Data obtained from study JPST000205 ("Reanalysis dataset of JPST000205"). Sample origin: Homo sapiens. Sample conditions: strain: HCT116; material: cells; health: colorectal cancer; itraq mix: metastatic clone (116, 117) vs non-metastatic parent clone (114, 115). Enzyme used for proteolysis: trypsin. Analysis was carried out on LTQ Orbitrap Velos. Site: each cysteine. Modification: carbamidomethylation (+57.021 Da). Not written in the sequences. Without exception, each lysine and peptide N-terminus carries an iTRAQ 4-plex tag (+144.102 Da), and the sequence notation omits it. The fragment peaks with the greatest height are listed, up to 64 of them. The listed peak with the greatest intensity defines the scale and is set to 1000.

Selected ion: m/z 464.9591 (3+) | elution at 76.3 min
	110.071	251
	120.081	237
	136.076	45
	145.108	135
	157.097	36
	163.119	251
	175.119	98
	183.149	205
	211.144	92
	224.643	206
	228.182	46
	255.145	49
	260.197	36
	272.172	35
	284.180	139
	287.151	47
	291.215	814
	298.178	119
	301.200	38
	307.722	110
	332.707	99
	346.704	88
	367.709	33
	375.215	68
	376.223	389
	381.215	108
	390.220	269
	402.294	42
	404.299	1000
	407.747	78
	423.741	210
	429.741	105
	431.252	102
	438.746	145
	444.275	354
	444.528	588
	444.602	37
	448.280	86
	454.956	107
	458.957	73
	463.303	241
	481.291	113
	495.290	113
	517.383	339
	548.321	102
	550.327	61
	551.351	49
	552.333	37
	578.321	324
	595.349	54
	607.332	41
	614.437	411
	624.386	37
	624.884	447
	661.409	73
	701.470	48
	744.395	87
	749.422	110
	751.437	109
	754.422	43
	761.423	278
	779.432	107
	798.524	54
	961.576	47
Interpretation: FRFPSPILK 99%
Modified residues: only the fixed ones; Monoisotopic mass: 1391.8533 Da; Mass error: +1.6 ppm; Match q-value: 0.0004; Precursor neutral mass: 1391.855 Da; Order taken from the database: none
Fragment ions:
| m/z | ion |
|---|---|
| 120.081 | immonium F |
| 145.108 | whole tag |
| 183.149 | PI-CO internal |
| 211.144 | PI internal |
| 224.643 | b2^2+ |
| 291.215 | y1 |
| 298.178 | b3^2+ |
| 307.722 | y4^2+ |
| 346.704 | b4^2+ |
| 381.215 | b5-H2O^2+ |
| 390.220 | b5^2+ |
| 404.299 | y2 |
| 429.741 | b6-H2O^2+ |
| 431.252 | b2-NH3 |
| 438.746 | b6^2+ |
| 448.280 | b2 |
| 458.957 | p-H2O^3+ |
| 495.290 | b7^2+ |
| 517.383 | y3 |
| 551.351 | y8^2+ |
| 578.321 | b3-NH3 |
| 595.349 | b3 |
| 614.437 | y4 |
| 701.470 | y5 |
| 751.437 | a5 |
| 761.423 | b5-H2O |
| 779.432 | b5 |
| 798.524 | y6 |